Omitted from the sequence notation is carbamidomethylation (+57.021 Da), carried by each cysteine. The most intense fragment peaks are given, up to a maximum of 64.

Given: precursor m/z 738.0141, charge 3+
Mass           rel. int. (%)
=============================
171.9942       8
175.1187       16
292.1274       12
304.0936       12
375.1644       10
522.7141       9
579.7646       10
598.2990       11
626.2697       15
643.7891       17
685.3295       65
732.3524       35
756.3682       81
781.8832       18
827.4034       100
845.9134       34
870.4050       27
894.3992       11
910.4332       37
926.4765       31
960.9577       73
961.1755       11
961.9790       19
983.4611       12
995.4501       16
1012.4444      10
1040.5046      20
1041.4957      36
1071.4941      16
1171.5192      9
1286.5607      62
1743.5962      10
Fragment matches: -
Best candidate: unassigned

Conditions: Sample source (organism): Cricetulus griseus. The sample: strain: CHO-K1 (monoclonal antibody producing); material: cells; medium: SFM-II; treatment: temperature shift to 31 °C. Digestion of the proteins employed trypsin. Instrument: Orbitrap Eclipse (fragmentation by HCD).